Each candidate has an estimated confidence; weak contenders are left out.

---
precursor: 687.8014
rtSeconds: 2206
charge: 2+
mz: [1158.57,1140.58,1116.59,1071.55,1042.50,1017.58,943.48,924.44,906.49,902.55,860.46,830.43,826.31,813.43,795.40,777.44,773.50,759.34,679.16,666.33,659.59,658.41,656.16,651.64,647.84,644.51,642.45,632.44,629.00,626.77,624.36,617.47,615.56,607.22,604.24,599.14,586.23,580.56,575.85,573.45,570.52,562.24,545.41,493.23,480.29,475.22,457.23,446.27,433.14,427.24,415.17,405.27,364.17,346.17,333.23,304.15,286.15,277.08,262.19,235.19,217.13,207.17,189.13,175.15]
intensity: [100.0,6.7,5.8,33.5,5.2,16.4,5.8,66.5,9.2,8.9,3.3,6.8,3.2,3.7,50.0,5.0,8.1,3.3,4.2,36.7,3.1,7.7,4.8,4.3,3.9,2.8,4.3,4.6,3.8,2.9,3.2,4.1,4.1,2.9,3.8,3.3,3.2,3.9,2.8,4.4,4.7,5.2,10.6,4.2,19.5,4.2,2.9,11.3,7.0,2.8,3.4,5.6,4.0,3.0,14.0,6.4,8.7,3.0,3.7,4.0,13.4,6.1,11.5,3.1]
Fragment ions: 175.15 [y(1)] | 189.13 [a(2)] | 217.13 [b(2)] | 262.19 [y(2)] | 286.15 [b(3)-18] | 304.15 [b(3)] | 333.23 [y(3)] | 433.14 [b(4)-18] | 480.29 [y(4)] | 562.24 [b(5)-18] | 666.33 [y(5)] | 777.44 [y(6)-18] | 795.40 [y(6)] | 906.49 [y(7)-18] | 924.44 [y(7)] | 1042.50 [b(8)] | 1071.55 [y(8)] | 1140.58 [y(9)-18] | 1158.57 [y(9)]
Best candidate: SESFEEWFASR [very strong, 99%]
Chemical formula: C62H83N15O21 | Calculated monoisotopic mass: 1373.5888 Da | Precursor error: -0.4 ppm | Matched intensity: 65% | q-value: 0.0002 | Order taken from the database: S1-E2

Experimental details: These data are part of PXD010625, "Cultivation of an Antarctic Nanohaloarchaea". Conditions of this sample: run type: fraction series; organism: Candidatus Nanohaloarchaeum antarcticus with Halorubrum lacusprofundi (enrichment co-culture); material: cells (whole cell protein extract); extract: SDS-PAGE gel slice, in-gel trypsin digest; fraction: gel slice 95-175 kDa. The protease used was trypsin. The instrument in this experiment was Orbitrap Fusion Lumos. Fragment tolerance: 0.5 m/z.